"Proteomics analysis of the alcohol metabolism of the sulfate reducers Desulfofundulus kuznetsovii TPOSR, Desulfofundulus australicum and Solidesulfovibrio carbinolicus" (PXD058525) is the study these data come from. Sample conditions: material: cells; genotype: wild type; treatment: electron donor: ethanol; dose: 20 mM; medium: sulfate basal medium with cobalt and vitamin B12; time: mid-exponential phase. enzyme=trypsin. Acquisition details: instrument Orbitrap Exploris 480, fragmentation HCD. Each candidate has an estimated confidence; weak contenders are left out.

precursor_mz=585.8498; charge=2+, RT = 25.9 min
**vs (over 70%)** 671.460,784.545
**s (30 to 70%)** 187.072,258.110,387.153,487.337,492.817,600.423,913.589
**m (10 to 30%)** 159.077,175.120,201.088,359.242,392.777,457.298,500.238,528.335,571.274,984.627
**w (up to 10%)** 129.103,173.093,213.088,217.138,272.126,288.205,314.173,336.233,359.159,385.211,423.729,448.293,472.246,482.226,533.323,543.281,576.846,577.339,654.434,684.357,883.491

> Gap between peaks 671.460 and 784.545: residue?
The observed gap, 113.085, agrees with the residue mass of leucine or isoleucine (L/I), 113.084.

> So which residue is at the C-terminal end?
R, that is, arginine.

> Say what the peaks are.
175.120	y1
288.205	y2
359.242	y3
487.337	y4
600.423	y5
671.460	y6
336.233	y6^2+
784.545	y7
392.777	y7^2+
913.589	y8
457.298	y8^2+
984.627	y9
492.817	y9^2+
528.335	y10^2+
187.072	b2
258.110	b3
387.153	b4
500.238	b5
571.274	b6
684.357	b7
883.491	b9
654.434	y6-NH3
448.293	y8-H2O^2+
482.226	b5-H2O
159.077	a2
359.159	a4
472.246	a5
543.281	a6
576.846	p-H2O^2+
577.339	p-NH3^2+
173.093	AE-CO internal
201.088	AE internal
272.126	AAE internal
314.173	AEL internal
385.211	AAEL internal

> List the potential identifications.
DAAELALKAIR
Confidence: 99%
Alternative assignments: none found

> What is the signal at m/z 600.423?
For m/z 600.423, the assignment is y5: the last 5 residues (LKAIR), charge 1+.